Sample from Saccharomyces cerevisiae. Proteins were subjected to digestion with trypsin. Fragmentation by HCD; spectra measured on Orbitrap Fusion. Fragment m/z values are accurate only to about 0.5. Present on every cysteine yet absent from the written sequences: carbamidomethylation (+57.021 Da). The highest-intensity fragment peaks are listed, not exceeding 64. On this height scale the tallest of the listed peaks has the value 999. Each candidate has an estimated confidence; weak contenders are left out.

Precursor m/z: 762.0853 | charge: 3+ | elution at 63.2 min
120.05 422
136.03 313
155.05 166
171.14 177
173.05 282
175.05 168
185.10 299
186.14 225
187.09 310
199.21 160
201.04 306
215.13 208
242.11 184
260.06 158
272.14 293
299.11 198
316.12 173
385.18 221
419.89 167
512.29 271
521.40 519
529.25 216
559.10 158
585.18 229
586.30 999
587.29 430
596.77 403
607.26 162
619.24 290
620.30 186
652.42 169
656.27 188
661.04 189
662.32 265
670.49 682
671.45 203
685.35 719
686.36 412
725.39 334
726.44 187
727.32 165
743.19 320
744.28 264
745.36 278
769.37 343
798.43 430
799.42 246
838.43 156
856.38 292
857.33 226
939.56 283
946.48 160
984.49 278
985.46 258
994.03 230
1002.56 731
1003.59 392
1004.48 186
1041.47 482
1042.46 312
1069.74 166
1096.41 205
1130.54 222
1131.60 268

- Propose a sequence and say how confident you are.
    RIDAEASIQGLQGFIVGGSPIR	very strong, 99%

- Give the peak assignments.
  [(586.30, "y6+"), (1002.56, "y10+"), (685.35, "y7+"), (670.49, "b13++"), (521.40, "b10++"), (1041.47, "b10+"), (798.43, "y8+"), (587.29, "y6+ 13C"), (120.05, "immonium F"), (686.36, "y7+ 13C"), (1003.59, "y10+ 13C"), (136.03, "b2++"), (1042.46, "b10+ 13C"), (856.38, "b8+"), (984.49, "b9+"), (799.42, "y8+ 13C"), (585.18, "b5+"), (1130.54, "y11+"), (385.18, "y3+ or b3+"), (529.25, "y5+"), (656.27, "b6+"), (242.11, "a2+"), (175.05, "y1+"), (838.43, "b8-H2O+")]